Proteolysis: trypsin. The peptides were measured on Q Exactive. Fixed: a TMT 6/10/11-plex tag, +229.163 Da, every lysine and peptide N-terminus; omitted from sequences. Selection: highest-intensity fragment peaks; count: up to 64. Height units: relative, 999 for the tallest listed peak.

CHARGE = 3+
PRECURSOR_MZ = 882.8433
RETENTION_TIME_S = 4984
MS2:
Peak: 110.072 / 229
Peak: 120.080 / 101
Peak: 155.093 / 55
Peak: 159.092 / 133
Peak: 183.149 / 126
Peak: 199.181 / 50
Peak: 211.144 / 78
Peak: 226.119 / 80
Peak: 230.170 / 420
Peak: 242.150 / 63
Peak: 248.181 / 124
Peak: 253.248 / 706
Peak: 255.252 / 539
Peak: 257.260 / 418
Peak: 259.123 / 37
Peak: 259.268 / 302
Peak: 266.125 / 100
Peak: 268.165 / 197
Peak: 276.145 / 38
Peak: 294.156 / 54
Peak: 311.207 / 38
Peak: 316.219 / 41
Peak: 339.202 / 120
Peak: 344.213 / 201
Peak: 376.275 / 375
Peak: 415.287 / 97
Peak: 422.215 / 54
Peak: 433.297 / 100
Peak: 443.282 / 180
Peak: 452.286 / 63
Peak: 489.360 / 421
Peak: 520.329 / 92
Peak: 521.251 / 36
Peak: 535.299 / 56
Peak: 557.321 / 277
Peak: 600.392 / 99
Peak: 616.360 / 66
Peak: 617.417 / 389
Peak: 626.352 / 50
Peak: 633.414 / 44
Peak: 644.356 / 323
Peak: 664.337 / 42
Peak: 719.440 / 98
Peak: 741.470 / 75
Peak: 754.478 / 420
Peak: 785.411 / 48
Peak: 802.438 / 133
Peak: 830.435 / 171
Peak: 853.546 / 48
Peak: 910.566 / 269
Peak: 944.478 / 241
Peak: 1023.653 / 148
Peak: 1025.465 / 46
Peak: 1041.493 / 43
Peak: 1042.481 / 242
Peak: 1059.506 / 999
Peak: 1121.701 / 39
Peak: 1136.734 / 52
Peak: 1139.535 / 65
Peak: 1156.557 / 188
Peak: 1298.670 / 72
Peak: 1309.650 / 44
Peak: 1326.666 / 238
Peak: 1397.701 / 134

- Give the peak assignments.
  1059.506 -> b7, 489.360 -> y2, 230.170 -> whole tag, 754.478 -> y4, 617.417 -> y3, 376.275 -> y1, 644.356 -> b4, 557.321 -> b3, 910.566 -> y6, 1042.481 -> b7-NH3, 944.478 -> b6, 1326.666 -> b10, 110.072 -> immonium H, 344.213 -> b1, 268.165 -> internal PLG, 1156.557 -> b8, 443.282 -> b2, 830.435 -> b5, 1023.653 -> y7, 1397.701 -> b11, 159.092 -> immonium W, 802.438 -> a5, 183.149 -> internal PL-CO, 339.202 -> internal PLGA, 266.125 -> internal HQ, 600.392 -> y3-NH3, 415.287 -> a2, 211.144 -> internal PL, 1298.670 -> a10, 616.360 -> a4, 1139.535 -> b8-NH3, 452.286 -> internal PLGAL, 242.150 -> internal QL, 422.215 -> internal GVHQ, 294.156 -> internal GVH, 1136.734 -> y8, 626.352 -> b4-H2O, 853.546 -> y5, 1041.493 -> b7-H2O, 316.219 -> a1

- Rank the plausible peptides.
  {"NVNSWNDPLGALIIGVHQLK": "secure"}

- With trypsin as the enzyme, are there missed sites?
  There are none.

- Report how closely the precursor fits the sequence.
  The error is +0.8 ppm, given a calculated m/z of 882.8426.

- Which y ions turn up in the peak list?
  y1, y2, y3, y4, y5, y6, y7 and y8.